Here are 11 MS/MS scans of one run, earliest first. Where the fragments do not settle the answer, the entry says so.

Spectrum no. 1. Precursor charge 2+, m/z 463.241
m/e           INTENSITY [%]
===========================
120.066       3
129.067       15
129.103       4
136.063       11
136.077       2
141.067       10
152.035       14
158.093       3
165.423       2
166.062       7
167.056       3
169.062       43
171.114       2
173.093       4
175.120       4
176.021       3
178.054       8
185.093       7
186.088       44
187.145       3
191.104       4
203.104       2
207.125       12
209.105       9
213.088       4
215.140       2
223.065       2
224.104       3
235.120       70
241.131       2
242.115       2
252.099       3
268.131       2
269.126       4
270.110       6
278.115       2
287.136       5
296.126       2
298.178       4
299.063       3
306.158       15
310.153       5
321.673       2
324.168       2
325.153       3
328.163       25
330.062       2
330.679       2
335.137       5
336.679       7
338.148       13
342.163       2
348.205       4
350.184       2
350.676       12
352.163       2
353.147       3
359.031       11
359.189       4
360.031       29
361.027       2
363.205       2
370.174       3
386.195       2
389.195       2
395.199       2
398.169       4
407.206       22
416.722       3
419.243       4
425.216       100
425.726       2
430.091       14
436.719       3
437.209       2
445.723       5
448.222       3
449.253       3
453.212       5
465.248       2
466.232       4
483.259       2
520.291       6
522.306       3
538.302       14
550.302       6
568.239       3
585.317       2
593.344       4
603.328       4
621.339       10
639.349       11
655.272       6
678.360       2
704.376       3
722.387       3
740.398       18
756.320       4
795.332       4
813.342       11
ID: GQTTLPHAT, 99%
Calculated monoisotopic mass: 924.4665 Da | Bond coverage: 7 of 8 | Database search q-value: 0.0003 | Protein: S-layer protein (KsCSTR_09970, A0A6G7GLF5) | Species: Kuenenia stuttgartiensis
Identified fragments:
ion	m/z
y1	120.066
a2	158.093
b2-17	169.062
y2-18	173.093
internal-TT-18	185.093
b2	186.088
internal-TL-28	187.145
y2	191.104
internal-TT	203.104
internal-PH-28	207.125
internal-HA	209.105
internal-TL	215.140
internal-PH	235.120
b3-18	269.126
b3-17	270.110
b3	287.136
internal-PHA	306.158
y3-18	310.153
y3	328.163
internal-LPH	348.205
b7-18(2+)	359.189
b4-18	370.174
b8-17(2+)	395.199
y4-18	407.206
internal-LPHA	419.243
y4	425.216
y8-18(2+)	425.726
internal-TLPH	449.253
b5-18	483.259
y5-18	520.291
y5	538.302
y6-18	621.339
y6	639.349
y7-18	722.387
y7	740.398

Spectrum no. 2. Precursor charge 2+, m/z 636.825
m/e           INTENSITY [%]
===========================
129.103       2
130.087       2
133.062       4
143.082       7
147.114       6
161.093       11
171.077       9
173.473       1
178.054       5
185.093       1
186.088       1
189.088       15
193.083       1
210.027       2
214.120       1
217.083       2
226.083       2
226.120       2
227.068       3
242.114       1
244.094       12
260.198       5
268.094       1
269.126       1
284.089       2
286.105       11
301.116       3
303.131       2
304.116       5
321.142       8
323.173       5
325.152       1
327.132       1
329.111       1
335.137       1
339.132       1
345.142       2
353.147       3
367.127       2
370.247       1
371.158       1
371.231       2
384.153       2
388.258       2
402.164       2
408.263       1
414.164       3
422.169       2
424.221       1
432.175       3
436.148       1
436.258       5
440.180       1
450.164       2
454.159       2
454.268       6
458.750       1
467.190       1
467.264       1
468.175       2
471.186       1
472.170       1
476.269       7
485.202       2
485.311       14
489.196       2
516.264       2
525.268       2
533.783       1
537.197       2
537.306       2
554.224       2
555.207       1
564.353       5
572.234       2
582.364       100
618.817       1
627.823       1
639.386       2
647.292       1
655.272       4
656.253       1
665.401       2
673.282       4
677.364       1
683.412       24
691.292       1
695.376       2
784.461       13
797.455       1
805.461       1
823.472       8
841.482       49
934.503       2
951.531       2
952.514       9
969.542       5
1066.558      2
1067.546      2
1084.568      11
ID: STDQGTTPPQLK, 99%
Calculated monoisotopic mass: 1271.6357 Da | Bond coverage: 10 of 11 | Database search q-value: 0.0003 | Protein: S-layer protein (KsCSTR_09970, A0A6G7GLF5) | Species: Kuenenia stuttgartiensis
Identified fragments:
ion	m/z
y1-18	129.103
y1-17	130.087
y1	147.114
a2	161.093
b2-18	171.077
internal-QG	186.088
b2	189.088
internal-TD	217.083
internal-PQ	226.120
internal-DQ	244.094
y2	260.198
b3-18	286.105
internal-DQG	301.116
b3	304.116
internal-PPQ	323.173
internal-TDQ-18	327.132
internal-TDQ	345.142
y3-18	370.247
y3-17	371.231
y3	388.258
internal-TDQG	402.164
b4-18	414.164
internal-TPPQ	424.221
b4	432.175
internal-PPQL	436.258
b5-18	471.186
b5-17	472.170
y9-18(2+)	476.269
y4	485.311
b5	489.196
y10-18(2+)	533.783
b6-18	572.234
y5	582.364
precursor-18(2+)	627.823
y6-18	665.401
b7-18	673.282
y6	683.412
b7	691.292
y7	784.461
y8-18	823.472
y8	841.482
y9-18	951.531
y9-17	952.514
y9	969.542
y10-18	1066.558
y10-17	1067.546
y10	1084.568

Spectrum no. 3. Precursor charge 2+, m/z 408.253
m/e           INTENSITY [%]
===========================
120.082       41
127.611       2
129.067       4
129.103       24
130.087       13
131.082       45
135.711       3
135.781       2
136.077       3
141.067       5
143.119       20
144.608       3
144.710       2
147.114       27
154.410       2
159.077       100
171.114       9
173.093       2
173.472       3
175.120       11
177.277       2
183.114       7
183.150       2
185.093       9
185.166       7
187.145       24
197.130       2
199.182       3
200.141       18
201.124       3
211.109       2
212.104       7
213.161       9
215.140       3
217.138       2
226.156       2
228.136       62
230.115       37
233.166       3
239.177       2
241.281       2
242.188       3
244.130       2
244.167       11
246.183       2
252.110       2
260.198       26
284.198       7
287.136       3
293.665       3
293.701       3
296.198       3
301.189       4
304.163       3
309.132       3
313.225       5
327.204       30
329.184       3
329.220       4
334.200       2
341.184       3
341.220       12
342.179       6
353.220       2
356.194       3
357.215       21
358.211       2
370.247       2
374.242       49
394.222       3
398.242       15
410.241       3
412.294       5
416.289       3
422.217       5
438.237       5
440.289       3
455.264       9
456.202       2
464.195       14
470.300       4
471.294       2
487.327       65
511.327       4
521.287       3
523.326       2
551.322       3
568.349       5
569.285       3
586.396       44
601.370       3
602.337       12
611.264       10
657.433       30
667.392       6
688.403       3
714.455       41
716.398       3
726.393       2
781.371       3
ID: TGAVINIK, 99%
Calculated monoisotopic mass: 814.4913 Da | Bond coverage: 7 of 7 | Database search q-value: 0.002 | Protein: DNA-binding protein HU-alpha (hup, Q1Q4Q2) | Species: Kuenenia stuttgartiensis
Identified fragments:
ion	m/z
internal-GA	129.067
y1-18	129.103
y1-17	130.087
a2	131.082
b2-18	141.067
internal-AV-28	143.119
y1	147.114
b2	159.077
internal-AV	171.114
internal-VI-28	185.166
internal-IN-28	200.141
b3-18	212.104
internal-VI	213.161
internal-IN	228.136
b3	230.115
y2-18	242.188
y4(2+)	244.167
y2	260.198
internal-AVI	284.198
y5(2+)	293.701
a4	301.189
internal-VIN	327.204
b4	329.184
y6(2+)	329.220
internal-INI	341.220
y3-17	357.215
y3	374.242
internal-AVIN	398.242
internal-VINI	440.289
y4-17	470.300
y4	487.327
y5	586.396
y6	657.433
y7	714.455

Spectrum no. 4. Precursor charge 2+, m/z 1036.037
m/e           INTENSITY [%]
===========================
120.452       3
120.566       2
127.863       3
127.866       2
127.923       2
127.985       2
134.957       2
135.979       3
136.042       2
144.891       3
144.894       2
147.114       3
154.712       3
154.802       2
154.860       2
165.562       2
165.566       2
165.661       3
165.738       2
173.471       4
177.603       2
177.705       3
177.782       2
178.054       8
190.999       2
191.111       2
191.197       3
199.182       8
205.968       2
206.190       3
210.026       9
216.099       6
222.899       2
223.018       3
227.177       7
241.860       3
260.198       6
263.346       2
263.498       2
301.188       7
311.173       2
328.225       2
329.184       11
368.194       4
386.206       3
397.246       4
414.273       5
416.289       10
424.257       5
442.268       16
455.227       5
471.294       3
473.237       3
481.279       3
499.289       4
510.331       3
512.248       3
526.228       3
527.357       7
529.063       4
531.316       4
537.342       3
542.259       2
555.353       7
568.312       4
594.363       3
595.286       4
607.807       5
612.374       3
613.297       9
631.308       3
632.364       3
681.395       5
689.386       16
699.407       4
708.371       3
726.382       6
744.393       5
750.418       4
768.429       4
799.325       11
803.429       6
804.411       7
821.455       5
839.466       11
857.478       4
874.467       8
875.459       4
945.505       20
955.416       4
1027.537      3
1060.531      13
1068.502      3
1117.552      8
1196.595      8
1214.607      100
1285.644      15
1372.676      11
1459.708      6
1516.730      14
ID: LITGGLGSSAPGN(+0.98)AANGTDGVLK, 95%
Calculated monoisotopic mass: 2070.0593 Da | Bond coverage: 19 of 22 | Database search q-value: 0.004 | Protein: S-layer protein (KsCSTR_09970, A0A6G7GLF5) | Species: Kuenenia stuttgartiensis
Identified fragments:
ion	m/z
y1	147.114
a2	199.182
internal-TGG	216.099
b2	227.177
y2	260.198
b3	328.225
internal-ITGG	329.184
a5	414.273
y4	416.289
b5-18	424.257
b5	442.268
internal-PGN(+0.98)AAN	526.228
a6	527.357
y5	531.316
b6-18	537.342
b6	555.353
b7-18	594.363
y13(2+)	607.807
b7	612.374
y6	632.364
b8-18	681.395
y7	689.386
b8	699.407
b9-18	768.429
y8	803.429
b10-18	839.466
b10	857.478
y9	874.467
y10	945.505
precursor-17(2+)	1027.537
y11	1060.531
y12	1117.552
y13-18	1196.595
y13	1214.607
y14	1285.644
y15	1372.676
y16	1459.708
y17	1516.730

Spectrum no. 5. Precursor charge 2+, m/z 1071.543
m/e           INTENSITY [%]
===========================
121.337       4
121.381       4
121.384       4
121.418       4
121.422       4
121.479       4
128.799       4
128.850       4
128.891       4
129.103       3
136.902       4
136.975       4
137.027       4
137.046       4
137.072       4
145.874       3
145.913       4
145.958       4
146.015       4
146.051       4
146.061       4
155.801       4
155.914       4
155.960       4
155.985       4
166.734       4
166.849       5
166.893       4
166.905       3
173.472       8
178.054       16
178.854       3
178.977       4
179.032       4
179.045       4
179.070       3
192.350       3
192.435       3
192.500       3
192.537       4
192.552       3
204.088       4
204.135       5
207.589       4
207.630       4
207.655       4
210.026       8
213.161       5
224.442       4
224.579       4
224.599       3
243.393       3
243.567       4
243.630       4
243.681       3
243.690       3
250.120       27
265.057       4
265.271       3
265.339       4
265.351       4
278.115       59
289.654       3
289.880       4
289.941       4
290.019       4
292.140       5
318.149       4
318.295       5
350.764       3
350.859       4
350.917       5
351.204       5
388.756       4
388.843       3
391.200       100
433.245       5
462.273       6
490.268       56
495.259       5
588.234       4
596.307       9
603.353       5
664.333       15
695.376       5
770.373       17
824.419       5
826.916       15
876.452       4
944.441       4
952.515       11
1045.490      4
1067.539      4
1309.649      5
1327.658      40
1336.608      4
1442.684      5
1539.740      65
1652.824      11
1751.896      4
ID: (+57.02)-GYIVLPDPYDKEVTGSFGK, 75%
Identified fragments:
ion	m/z
y1-18	129.103
y2	204.135
internal-IV	213.161
a2	250.120
b2	278.115
y3	351.204
b3	391.200
a4	462.273
b4	490.268
y5	495.259
internal-PDPYD	588.234
y6	596.307
b5	603.353
y12(2+)	664.333
y7	695.376
y14(2+)	770.373
y8	824.419
y15(2+)	826.916
y16(2+)	876.452
y9	952.515
y10	1067.539
y12-18	1309.649
y12	1327.658
y13	1442.684
y14	1539.740
y15	1652.824
y16	1751.896

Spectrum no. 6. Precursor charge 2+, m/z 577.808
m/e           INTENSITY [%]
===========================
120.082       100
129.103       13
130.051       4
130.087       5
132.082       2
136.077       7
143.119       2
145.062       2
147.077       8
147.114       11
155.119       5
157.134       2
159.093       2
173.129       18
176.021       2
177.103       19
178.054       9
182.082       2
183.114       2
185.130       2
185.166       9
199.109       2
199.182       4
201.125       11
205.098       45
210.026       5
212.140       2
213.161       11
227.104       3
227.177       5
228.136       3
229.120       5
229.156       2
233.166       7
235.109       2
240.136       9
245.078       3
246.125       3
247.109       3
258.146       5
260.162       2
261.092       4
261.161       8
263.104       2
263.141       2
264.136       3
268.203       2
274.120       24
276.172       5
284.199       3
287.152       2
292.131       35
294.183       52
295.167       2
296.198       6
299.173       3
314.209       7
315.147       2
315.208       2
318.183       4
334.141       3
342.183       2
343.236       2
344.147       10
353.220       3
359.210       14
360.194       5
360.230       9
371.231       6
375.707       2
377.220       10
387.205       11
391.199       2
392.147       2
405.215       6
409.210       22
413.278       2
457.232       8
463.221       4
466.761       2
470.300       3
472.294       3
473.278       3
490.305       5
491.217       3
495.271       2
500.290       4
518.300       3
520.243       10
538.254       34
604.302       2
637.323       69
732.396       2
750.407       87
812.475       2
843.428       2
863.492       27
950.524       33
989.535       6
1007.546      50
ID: FGSLLVEDFK, 99%
Calculated monoisotopic mass: 1153.6019 Da | Bond coverage: 9 of 9 | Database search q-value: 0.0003 | Protein: Small ribosomal subunit protein uS3 (rpsC, Q1Q151) | Species: Kuenenia stuttgartiensis
Identified fragments:
ion	m/z
imm. F	120.082
y1-18	129.103
y1-17	130.087
internal-GS	145.062
y1	147.114
internal-SL-28	173.129
a2	177.103
internal-SL-18	183.114
internal-LV-28	185.166
internal-LL-28	199.182
internal-SL	201.125
b2	205.098
internal-LV	213.161
internal-LL	227.177
internal-VE	229.120
internal-DF-28	235.109
internal-GSL-18	240.136
internal-ED	245.078
internal-GSL	258.146
internal-DF	263.104
a3	264.136
b3-18	274.120
y2-18	276.172
b3	292.131
y2	294.183
internal-SLL-18	296.198
internal-SLL	314.209
internal-VED	344.147
internal-GSLL	371.231
y6(2+)	375.707
a4	377.220
b4-18	387.205
y3-18	391.199
internal-EDF	392.147
b4	405.215
y3	409.210
internal-SLLV	413.278
internal-LVED	457.232
y8-18(2+)	466.761
a5	490.305
internal-VEDF	491.217
y9-18(2+)	495.271
b5-18	500.290
b5	518.300
y4-18	520.243
y4	538.254
y5	637.323
y6-18	732.396
y6	750.407
b8-18	843.428
y7	863.492
y8	950.524
y9-18	989.535
y9	1007.546

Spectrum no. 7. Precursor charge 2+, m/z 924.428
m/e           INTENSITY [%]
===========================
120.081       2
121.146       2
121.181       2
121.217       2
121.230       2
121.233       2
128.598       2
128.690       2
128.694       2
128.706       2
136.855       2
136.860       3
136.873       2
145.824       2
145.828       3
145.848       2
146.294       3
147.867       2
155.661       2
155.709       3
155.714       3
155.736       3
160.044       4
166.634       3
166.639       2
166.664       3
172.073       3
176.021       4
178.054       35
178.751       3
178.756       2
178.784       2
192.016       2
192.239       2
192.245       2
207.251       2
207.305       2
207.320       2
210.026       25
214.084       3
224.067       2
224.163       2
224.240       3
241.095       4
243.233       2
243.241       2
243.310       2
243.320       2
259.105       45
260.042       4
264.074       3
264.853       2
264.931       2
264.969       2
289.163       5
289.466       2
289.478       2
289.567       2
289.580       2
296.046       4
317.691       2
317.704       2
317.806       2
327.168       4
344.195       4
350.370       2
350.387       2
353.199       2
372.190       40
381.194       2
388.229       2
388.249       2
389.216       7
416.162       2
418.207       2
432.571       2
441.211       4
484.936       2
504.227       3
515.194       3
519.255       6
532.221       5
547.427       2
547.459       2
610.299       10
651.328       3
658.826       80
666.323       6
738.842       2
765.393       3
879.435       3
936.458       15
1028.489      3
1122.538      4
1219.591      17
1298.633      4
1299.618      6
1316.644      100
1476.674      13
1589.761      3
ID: (+57.02)-SNLC(+57.02)PPWGNVFTENR, 70%
Identified fragments:
ion	m/z
imm. F	120.081
internal-GN	172.073
b2-18	241.095
b2	259.105
y2	289.163
a3	344.195
b3	372.190
internal-PPW	381.194
y3	418.207
a4	504.227
b4-17	515.194
y4	519.255
b4	532.221
y10(2+)	610.299
internal-PPWGNV	651.328
y11(2+)	658.826
y5	666.323
y12(2+)	738.842
y6	765.393
y7	879.435
y8	936.458
y9	1122.538
y10	1219.591
y11-18	1298.633
y11-17	1299.618
y11	1316.644
y12	1476.674
y13	1589.761

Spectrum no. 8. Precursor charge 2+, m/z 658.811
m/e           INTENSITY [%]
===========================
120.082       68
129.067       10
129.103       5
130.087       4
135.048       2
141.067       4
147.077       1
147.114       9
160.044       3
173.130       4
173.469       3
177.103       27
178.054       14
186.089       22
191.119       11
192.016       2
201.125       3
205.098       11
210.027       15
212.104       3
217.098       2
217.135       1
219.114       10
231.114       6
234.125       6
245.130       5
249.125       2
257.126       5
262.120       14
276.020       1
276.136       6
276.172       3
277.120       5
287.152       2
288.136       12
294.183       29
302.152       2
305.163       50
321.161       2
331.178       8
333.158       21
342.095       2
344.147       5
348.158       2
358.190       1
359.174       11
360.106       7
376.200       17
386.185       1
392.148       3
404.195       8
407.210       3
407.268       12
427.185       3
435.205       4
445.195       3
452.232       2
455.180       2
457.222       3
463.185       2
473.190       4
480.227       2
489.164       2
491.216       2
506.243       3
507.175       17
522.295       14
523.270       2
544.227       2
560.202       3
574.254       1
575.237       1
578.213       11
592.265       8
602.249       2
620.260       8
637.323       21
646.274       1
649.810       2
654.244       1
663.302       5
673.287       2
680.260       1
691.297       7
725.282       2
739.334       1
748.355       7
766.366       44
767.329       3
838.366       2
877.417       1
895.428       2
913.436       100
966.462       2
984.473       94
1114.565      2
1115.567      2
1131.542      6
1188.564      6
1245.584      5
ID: AGGFAFEDDIFK, 99%
Calculated monoisotopic mass: 1315.6085 Da | Bond coverage: 11 of 11 | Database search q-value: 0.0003 | Protein: Glutamate synthase (NADPH) large chain (KsCSTR_24380, Q1Q3W5) | Species: Kuenenia stuttgartiensis
Identified fragments:
ion	m/z
imm. F	120.082
b2	129.067
y1-18	129.103
y1-17	130.087
y1	147.114
internal-GF-28	177.103
b3	186.089
internal-FA-28	191.119
internal-GF	205.098
internal-FA	219.114
internal-FE-28	249.125
internal-GGF	262.120
internal-GFA	276.136
y2-18	276.172
internal-FE	277.120
y2	294.183
a4	305.163
b4	333.158
internal-EDD-18	342.095
internal-DDI	344.147
internal-AFE	348.158
internal-EDD	360.106
a5	376.200
b5-18	386.185
internal-FED	392.148
b5	404.195
y3	407.268
y7(2+)	457.222
internal-AFED	463.185
internal-EDDI	473.190
internal-DDIF	491.216
internal-FEDD	507.175
y4	522.295
y5	637.323
precursor-18(2+)	649.810
y6-18	748.355
y6	766.366
y7-18	895.428
y7	913.436
y8-18	966.462
y8	984.473
y9	1131.542
y10	1188.564
y11	1245.584

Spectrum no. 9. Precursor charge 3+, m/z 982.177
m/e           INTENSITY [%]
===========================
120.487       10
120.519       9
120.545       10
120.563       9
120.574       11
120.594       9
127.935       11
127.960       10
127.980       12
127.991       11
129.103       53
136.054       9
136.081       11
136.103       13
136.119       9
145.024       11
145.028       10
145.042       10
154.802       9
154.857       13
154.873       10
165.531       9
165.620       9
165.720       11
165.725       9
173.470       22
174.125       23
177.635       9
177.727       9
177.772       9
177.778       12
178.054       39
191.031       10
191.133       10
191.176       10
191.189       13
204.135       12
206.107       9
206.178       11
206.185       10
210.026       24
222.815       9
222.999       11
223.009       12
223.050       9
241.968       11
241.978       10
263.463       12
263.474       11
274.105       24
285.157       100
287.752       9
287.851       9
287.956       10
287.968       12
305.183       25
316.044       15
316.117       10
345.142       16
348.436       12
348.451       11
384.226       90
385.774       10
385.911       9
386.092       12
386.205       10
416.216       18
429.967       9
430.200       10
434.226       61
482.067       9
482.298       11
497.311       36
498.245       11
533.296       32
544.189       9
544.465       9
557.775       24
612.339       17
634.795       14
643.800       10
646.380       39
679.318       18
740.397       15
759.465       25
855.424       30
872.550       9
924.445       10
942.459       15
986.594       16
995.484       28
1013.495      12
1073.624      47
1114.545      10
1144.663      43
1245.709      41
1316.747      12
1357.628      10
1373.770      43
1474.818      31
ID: (+57.02)-VQVIDQDSATGDALTGATASNIILVETGK, 70%
Identified fragments:
ion	m/z
a1	129.103
y2	204.135
internal-DSA	274.105
b2	285.157
y3	305.183
internal-ATGD	345.142
b3	384.226
internal-ASNI	386.205
y4-18	416.216
y4	434.226
b4	497.311
y5	533.296
b5	612.339
y6	646.380
b6	740.397
y7	759.465
b7	855.424
y8	872.550
b8-18	924.445
b8	942.459
y9	986.594
b9-18	995.484
b9	1013.495
y10	1073.624
b10	1114.545
y11	1144.663
y12	1245.709
y13	1316.747
b13	1357.628
y14	1373.770
y15	1474.818

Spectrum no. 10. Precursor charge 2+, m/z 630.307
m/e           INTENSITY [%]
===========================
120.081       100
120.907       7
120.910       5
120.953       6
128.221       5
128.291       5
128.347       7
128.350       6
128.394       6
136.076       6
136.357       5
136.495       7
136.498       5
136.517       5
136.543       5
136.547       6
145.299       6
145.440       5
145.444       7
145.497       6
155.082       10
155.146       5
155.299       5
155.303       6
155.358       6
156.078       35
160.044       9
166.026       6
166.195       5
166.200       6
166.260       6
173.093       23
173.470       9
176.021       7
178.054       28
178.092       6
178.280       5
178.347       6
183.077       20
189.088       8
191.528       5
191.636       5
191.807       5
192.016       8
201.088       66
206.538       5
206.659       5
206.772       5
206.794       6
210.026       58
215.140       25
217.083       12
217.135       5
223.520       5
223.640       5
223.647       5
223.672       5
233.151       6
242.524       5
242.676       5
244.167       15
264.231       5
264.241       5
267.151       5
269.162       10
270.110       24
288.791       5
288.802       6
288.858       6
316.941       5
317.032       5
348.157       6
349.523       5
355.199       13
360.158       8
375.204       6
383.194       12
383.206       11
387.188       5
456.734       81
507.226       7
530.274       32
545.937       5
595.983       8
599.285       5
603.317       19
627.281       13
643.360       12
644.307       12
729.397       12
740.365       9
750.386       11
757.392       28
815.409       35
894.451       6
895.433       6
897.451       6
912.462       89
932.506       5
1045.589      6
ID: EAFPGDIFNLH, 99%
Calculated monoisotopic mass: 1258.5982 Da | Bond coverage: 8 of 10 | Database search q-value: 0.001 | Protein: ATP synthase subunit alpha (atpA, Q1Q3H2) | Species: Kuenenia stuttgartiensis
Identified fragments:
ion	m/z
imm. F	120.081
internal-PG	155.082
y1	156.078
a2	173.093
b2-18	183.077
b2	201.088
y2	269.162
internal-PGD	270.110
b3	348.157
internal-IFN	375.204
internal-PGDI	383.194
y3	383.206
y8(2+)	456.734
y4	530.274
y5	643.360
internal-PGDIFN	644.307
y7	815.409
y8-18	894.451
y8-17	895.433
y8	912.462

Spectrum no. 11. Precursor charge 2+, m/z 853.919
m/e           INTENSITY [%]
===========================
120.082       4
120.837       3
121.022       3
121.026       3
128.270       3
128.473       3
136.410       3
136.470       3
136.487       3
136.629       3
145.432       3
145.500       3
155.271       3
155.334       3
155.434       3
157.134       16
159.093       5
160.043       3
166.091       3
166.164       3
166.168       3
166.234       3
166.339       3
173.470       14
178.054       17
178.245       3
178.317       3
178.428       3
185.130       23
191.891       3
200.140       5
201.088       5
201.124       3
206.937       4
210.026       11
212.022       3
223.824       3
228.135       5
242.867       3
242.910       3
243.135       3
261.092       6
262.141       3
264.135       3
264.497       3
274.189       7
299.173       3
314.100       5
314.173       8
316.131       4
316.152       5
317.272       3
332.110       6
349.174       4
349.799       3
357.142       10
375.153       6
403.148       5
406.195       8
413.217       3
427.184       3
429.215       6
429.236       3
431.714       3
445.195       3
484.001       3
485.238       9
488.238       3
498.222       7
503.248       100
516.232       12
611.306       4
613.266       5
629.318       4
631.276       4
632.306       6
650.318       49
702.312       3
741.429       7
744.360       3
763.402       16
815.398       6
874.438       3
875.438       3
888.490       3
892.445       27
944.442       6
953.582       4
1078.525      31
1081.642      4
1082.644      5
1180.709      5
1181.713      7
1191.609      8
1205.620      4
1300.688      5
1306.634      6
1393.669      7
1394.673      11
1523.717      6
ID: LAESDLWEIFPGSDK, 99%
Calculated monoisotopic mass: 1705.8199 Da | Bond coverage: 12 of 14 | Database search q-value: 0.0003 | Protein: Peptidyl-prolyl cis-trans isomerase ppiD (ppiD, Q1Q206) | Species: Kuenenia stuttgartiensis
Identified fragments:
ion	m/z
imm. F	120.082
a2	157.134
imm. W	159.093
b2	185.130
internal-AE	201.088
internal-EI	243.135
y2	262.141
internal-ESD-18	314.100
b3	314.173
internal-WE	316.131
internal-SDL	316.152
internal-ESD	332.110
y3	349.174
internal-PGSD	357.142
internal-AESD	403.148
y4	406.195
internal-LWE	429.215
internal-ESDL	445.195
y5-18	485.238
a5	488.238
b5-18	498.222
y5	503.248
b5	516.232
b6-18	611.306
b6	629.318
y6-18	632.306
y6	650.318
y7	763.402
b7	815.398
y8-18	874.438
y8-18 M+1	875.438
y8	892.445
b8	944.442
y9	1078.525
y10	1191.609
y11	1306.634
y12	1393.669
y12 M+1	1394.673

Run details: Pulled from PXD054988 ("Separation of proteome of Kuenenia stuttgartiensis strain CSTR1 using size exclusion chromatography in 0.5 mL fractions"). Source species: Candidatus Kuenenia stuttgartensis. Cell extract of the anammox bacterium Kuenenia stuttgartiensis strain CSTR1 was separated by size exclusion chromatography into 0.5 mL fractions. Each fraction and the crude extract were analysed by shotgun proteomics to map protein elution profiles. The sample: run type: fraction series; strain: CSTR1; material: cell extract; extract: size exclusion fraction F3 (0.5 mL); fraction: F3. The proteins were cleaved with trypsin. Acquisition: HCD on Orbitrap Fusion.